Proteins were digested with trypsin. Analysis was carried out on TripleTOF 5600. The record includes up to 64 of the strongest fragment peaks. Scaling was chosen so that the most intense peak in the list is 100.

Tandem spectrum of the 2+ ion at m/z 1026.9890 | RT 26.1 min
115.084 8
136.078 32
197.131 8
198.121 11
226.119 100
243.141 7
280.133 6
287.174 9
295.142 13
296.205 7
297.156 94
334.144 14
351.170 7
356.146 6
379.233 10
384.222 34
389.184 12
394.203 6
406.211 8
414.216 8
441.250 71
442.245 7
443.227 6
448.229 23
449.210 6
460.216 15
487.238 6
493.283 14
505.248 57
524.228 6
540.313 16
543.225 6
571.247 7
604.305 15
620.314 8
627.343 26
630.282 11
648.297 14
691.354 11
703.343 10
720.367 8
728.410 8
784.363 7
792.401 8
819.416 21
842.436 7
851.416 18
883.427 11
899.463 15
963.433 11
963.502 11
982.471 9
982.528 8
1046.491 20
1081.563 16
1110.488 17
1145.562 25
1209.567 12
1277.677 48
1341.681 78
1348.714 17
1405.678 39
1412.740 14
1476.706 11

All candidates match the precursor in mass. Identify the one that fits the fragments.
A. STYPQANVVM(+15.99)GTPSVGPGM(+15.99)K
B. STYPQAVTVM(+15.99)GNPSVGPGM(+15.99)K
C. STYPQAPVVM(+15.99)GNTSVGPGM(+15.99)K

(C)
The b and y ions that match come to 11 for A, 11 for B and 14 for C.

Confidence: 99%
Peaks accounted for:
136.078  imm(Y)
297.156  internal-PQA
334.144  b3-H2O
351.170  y3
384.222  y4-CH4SO
389.184  internal-YPQ
448.229  y4
449.210  b4
460.216  internal-YPQA
505.248  y5
540.313  y6-CH4SO
604.305  y6
627.343  y7-CH4SO
630.282  b6-H2O
648.297  b6
691.354  y7
703.343  y14++
792.401  y8
819.416  y17-CH4SO++
842.436  y9-CH4SO
851.416  y17++
899.463  y10-CH4SO
1046.491  y11-CH4SO
1110.488  y11
1145.562  y12-CH4SO
1209.567  y12
1341.681  y14-CH4SO
1405.678  y14
1476.706  y15